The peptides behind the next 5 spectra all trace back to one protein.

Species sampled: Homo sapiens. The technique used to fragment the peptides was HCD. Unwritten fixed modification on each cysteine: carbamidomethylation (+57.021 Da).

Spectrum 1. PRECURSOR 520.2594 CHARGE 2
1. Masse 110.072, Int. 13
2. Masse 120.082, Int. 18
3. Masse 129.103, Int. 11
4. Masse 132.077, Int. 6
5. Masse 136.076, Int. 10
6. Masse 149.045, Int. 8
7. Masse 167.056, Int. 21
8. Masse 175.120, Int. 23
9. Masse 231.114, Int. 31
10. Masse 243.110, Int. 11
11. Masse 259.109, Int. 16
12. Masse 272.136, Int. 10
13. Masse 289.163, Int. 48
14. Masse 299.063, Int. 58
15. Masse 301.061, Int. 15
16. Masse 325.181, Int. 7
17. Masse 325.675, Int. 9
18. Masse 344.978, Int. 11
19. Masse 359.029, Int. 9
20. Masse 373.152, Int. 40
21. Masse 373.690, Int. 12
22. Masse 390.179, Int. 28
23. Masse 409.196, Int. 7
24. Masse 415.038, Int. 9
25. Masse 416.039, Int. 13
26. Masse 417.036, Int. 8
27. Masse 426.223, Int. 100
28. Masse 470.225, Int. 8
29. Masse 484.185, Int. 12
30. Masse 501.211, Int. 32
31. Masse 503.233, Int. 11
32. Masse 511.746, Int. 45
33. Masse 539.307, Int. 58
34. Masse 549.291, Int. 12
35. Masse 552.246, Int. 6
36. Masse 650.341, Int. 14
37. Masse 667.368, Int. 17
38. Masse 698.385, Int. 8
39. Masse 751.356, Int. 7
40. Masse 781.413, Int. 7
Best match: [-17.0265]-QFNQLHNR
Reliability: near certain
Assigned peaks: [(175.120, "y1"), (289.163, "y2"), (426.223, "y3"), (539.307, "y4"), (667.368, "y5"), (781.413, "y6"), (259.109, "b2"), (373.152, "b3"), (501.211, "b4"), (751.356, "b6"), (272.136, "y2-NH3"), (409.196, "y3-NH3"), (650.341, "y5-NH3"), (325.675, "y5-NH3²⁺"), (484.185, "b4-NH3"), (231.114, "a2"), (511.746, "prec-NH3²⁺"), (243.110, "internal NQ"), (390.179, "internal FNQ"), (110.072, "imm H"), (120.082, "imm F")]

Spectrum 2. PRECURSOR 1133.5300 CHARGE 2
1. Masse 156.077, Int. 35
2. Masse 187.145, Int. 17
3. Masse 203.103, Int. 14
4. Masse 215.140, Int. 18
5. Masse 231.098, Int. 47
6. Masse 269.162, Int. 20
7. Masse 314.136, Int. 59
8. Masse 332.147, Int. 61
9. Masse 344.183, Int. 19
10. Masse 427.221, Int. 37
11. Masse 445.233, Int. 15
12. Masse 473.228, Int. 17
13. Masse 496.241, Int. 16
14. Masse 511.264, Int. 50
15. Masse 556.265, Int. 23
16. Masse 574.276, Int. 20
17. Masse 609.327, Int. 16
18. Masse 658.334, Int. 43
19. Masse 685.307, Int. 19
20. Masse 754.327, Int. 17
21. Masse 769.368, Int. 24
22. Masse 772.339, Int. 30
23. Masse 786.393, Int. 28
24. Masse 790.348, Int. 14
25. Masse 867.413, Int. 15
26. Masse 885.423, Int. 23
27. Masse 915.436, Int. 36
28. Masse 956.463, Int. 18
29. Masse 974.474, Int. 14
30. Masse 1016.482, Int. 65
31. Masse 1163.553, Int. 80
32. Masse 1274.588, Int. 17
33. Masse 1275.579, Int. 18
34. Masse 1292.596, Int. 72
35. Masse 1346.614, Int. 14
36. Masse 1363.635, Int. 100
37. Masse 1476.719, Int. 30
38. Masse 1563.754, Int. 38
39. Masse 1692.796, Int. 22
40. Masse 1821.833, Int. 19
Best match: TETIEESLAEFTEQFNQLH
Reliability: near certain
Assigned peaks: [(156.077, "y1"), (269.162, "y2"), (511.264, "y4"), (658.334, "y5"), (786.393, "y6"), (915.436, "y7"), (1016.482, "y8"), (1163.553, "y9"), (1292.596, "y10"), (1363.635, "y11"), (1476.719, "y12"), (1563.754, "y13"), (1692.796, "y14"), (1821.833, "y15"), (231.098, "b2"), (332.147, "b3"), (445.233, "b4"), (574.276, "b5"), (790.348, "b7"), (974.474, "b9"), (769.368, "y6-NH3"), (1274.588, "y10-H2O"), (1275.579, "y10-NH3"), (1346.614, "y11-NH3"), (314.136, "b3-H2O"), (427.221, "b4-H2O"), (556.265, "b5-H2O"), (685.307, "b6-H2O"), (772.339, "b7-H2O"), (885.423, "b8-H2O"), (956.463, "b9-H2O"), (203.103, "a2"), (187.145, "internal TI-CO"), (215.140, "internal TI"), (344.183, "internal ETI"), (473.228, "internal ETIE")]

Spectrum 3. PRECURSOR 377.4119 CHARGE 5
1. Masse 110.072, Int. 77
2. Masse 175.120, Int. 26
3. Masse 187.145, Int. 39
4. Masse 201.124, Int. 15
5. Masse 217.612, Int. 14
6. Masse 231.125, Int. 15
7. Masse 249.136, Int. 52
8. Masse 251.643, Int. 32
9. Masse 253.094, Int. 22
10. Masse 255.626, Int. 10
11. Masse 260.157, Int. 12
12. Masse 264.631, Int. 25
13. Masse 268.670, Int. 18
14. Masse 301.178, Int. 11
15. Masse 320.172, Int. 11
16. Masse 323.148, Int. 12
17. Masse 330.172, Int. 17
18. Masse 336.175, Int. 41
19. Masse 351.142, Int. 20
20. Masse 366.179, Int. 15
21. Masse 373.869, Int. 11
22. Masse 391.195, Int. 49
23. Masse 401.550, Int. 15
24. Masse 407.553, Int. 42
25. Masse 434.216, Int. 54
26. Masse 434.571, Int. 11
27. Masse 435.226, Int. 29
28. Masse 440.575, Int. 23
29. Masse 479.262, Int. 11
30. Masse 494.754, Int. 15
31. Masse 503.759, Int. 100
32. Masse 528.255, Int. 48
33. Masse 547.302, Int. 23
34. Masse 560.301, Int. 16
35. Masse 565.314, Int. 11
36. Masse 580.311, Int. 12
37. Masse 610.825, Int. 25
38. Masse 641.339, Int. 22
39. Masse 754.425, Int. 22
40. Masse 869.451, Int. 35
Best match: KHANIVTLHDLIHTDR
Reliability: near certain
Assigned peaks: [(175.120, "y1"), (391.195, "y3"), (528.255, "y4"), (264.631, "y4²⁺"), (641.339, "y5"), (754.425, "y6"), (869.451, "y7"), (435.226, "y7²⁺"), (503.759, "y8²⁺"), (336.175, "y8³⁺"), (560.301, "y9²⁺"), (373.869, "y9³⁺"), (610.825, "y10²⁺"), (407.553, "y10³⁺"), (440.575, "y11³⁺"), (565.314, "b10²⁺"), (255.626, "y4-H2O²⁺"), (494.754, "y8-H2O²⁺"), (249.136, "b2-NH3"), (320.172, "b3-NH3"), (434.216, "b4-NH3"), (217.612, "b4-NH3²⁺"), (547.302, "b5-NH3"), (201.124, "internal VT"), (253.094, "internal HD"), (323.148, "internal HAN"), (366.179, "internal LHD"), (479.262, "internal LHDL"), (110.072, "imm H")]

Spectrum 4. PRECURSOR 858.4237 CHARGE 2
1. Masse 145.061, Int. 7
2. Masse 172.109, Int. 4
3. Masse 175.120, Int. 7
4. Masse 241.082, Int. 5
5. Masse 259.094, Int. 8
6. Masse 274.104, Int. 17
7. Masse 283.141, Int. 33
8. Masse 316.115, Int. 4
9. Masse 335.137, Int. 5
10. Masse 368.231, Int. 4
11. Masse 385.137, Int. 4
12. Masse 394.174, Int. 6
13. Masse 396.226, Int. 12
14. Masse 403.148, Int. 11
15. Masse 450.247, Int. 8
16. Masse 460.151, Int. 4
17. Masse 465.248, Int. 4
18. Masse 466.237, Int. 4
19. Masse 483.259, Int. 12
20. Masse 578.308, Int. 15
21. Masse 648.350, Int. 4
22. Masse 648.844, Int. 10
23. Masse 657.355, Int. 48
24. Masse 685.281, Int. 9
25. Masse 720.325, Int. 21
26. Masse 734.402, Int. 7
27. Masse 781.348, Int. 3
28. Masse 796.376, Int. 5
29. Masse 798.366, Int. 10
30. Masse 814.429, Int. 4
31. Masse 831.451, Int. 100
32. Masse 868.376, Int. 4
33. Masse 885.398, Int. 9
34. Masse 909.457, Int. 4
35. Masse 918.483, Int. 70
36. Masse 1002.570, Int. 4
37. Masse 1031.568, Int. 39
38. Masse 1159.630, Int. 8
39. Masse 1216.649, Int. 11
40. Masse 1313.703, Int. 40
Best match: SGEEPGQLSPGVQFQR
Reliability: near certain
Assigned peaks: [(175.120, "y1"), (450.247, "y3"), (578.308, "y4"), (734.402, "y6"), (831.451, "y7"), (918.483, "y8"), (1031.568, "y9"), (1159.630, "y10"), (1216.649, "y11"), (1313.703, "y12"), (657.355, "y12²⁺"), (145.061, "b2"), (274.104, "b3"), (403.148, "b4"), (685.281, "b7"), (798.366, "b8"), (885.398, "b9"), (814.429, "y7-NH3"), (648.350, "y12-H2O²⁺"), (648.844, "y12-NH3²⁺"), (385.137, "b4-H2O"), (868.376, "b9-NH3"), (241.082, "internal EE-H2O"), (259.094, "internal EE"), (283.141, "internal PGQ"), (316.115, "internal GEE"), (396.226, "internal PGQL"), (483.259, "internal PGQLS")]

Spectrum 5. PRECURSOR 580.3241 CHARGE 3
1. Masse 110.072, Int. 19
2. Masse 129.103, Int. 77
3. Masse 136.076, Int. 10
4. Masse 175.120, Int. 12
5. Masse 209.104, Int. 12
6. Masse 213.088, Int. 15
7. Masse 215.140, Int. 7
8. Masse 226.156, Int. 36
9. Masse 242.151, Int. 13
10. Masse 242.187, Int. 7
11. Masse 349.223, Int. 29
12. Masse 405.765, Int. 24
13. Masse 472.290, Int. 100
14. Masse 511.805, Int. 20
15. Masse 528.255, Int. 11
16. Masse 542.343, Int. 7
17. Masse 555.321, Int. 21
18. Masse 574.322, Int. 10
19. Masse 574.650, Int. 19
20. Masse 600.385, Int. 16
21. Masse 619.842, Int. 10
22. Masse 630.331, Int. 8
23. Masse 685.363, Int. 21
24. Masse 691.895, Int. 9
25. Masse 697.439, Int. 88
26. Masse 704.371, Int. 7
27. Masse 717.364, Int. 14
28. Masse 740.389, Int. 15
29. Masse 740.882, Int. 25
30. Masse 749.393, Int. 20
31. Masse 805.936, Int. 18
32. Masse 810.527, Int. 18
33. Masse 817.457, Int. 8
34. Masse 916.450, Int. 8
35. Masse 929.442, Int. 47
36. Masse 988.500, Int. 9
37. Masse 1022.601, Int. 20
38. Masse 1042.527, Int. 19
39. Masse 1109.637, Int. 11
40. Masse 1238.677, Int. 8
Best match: KLQMESPDLPKPLSR
Reliability: near certain
Assigned peaks: [(175.120, "y1"), (472.290, "y4"), (600.385, "y5"), (697.439, "y6"), (349.223, "y6²⁺"), (810.527, "y7"), (405.765, "y7²⁺"), (1022.601, "y9"), (511.805, "y9²⁺"), (1109.637, "y10"), (555.321, "y10²⁺"), (1238.677, "y11"), (619.842, "y11²⁺"), (685.363, "y12²⁺"), (749.393, "y13²⁺"), (805.936, "y14²⁺"), (242.187, "b2"), (630.331, "b5"), (717.364, "b6"), (929.442, "b8"), (1042.527, "b9"), (740.389, "y13-H2O²⁺"), (740.882, "y13-NH3²⁺"), (574.322, "prec-H2O³⁺"), (574.650, "prec-NH3³⁺"), (213.088, "internal PD"), (226.156, "internal PK"), (242.151, "internal LQ")]

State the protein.
Cyclin-dependent kinase 18 (CDK18, Q07002).

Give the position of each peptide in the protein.
TETIEESLAEFTEQFNQLH (20-38), QFNQLHNR (33-40), SGEEPGQLSPGVQFQR (66-81), KLQMESPDLPKPLSR (112-126), KHANIVTLHDLIHTDR (198-213).

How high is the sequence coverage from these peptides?
The peptides include 68 of the 474 residues of the protein (14%).